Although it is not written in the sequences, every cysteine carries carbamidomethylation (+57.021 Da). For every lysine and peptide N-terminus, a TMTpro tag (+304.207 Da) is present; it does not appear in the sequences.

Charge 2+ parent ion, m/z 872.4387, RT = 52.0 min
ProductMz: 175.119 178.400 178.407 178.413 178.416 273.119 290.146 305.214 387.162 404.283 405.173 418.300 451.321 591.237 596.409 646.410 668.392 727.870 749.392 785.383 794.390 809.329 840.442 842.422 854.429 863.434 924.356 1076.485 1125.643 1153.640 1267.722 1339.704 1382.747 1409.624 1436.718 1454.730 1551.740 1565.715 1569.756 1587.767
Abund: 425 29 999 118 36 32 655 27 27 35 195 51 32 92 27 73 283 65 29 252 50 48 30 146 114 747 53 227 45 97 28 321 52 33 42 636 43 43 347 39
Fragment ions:
175.119 → y1
273.119 → y2-NH3
290.146 → y2
305.214 → cleaved tag
387.162 → y3-H2O
405.173 → y3
418.300 → b1
591.237 → y5
668.392 → b3
863.434 → prec-H2O++
1076.485 → y10
1125.643 → a8
1153.640 → b8
1339.704 → b10
1436.718 → b11-H2O
1454.730 → b11
1551.740 → b12-H2O
1569.756 → b12
Proposed peptide: ILDSVGIEADDDR with a sodium ion in place of a proton (+21.982 Da) (unlocalised), probability 90%
From protein: Large ribosomal subunit protein P2 (RPLP2, P05387) | Location: 26-38 | Protein's organism: Homo sapiens | Measured neutral mass: 1742.863 Da

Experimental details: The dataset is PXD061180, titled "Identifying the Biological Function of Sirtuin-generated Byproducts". The sample was prepared from Homo sapiens. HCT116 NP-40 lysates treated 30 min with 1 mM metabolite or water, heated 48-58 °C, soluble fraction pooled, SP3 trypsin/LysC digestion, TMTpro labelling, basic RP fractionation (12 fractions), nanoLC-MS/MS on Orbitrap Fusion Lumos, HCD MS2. Conditions of this sample: strain: HCT116; material: cell lysate; extract: soluble fraction after 48-58 °C heat gradient; multiplexed treatments: water control, O-acetyl-ADP-ribose, ADP-ribose, nicotinamide, NAD, AMP (1 mM each). The sample was digested using trypsin. Mass spectrometer: Orbitrap Fusion Lumos. Fragmentation method: HCD.